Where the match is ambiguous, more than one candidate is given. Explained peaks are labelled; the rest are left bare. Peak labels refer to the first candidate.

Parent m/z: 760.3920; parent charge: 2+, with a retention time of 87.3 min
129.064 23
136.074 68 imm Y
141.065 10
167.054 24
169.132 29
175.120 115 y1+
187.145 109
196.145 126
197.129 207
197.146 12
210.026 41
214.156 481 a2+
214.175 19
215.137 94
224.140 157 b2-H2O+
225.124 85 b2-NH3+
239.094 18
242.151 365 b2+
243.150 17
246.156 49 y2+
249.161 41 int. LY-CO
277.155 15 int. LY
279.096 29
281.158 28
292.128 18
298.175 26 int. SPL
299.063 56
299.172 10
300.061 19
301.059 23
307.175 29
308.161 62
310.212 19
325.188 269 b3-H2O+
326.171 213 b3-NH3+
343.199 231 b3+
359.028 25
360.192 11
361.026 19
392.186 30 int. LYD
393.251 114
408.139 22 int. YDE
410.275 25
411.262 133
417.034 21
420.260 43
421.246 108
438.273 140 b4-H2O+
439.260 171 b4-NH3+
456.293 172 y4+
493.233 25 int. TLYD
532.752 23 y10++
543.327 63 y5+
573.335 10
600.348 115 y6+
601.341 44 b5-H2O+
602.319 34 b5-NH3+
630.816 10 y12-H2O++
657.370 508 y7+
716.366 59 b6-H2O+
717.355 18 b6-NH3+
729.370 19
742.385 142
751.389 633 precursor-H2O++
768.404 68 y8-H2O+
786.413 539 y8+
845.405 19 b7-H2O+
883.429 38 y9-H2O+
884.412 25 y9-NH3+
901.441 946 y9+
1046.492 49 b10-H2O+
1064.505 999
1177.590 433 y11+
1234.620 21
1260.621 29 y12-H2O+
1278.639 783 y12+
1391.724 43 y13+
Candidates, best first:
#1 QLTLYDEGGSPLAR - 99%
Modified residues: none
Error: +1.1 ppm
Intensity explained: 73%
Bond coverage: 12 of 13
Measured neutral mass: 1518.769 Da
Order not shown by the fragments: P11-L12

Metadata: The peptides result from digestion with trypsin. The instrument used was Q Exactive.